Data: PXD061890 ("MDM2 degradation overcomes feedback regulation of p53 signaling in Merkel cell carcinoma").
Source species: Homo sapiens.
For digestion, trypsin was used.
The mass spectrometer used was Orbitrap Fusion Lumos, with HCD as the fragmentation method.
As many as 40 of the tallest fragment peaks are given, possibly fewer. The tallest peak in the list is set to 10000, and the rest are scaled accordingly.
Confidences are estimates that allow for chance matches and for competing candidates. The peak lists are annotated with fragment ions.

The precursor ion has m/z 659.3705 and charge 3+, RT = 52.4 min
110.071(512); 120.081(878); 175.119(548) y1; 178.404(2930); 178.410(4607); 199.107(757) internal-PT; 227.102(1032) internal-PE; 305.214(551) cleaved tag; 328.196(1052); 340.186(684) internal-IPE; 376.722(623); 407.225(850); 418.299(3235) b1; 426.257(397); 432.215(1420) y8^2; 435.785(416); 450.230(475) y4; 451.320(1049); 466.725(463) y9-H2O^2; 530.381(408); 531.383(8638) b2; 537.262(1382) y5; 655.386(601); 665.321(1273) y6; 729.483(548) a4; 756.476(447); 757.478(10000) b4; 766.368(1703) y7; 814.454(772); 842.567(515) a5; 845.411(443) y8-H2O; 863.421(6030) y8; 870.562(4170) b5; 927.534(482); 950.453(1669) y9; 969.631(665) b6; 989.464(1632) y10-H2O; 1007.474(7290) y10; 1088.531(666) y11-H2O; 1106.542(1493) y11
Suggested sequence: [+304.2071]-IIPELVGSPTQSTSSR
Estimated confidence: firm
Formula: C79[13C]7H147N21[15N]2O29 | Theoretical neutral mass: 1975.0911 Da | Error: -0.7 ppm | Cleavages seen: 12 of 15 | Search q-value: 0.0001 | Precursor neutral mass: 1975.090 Da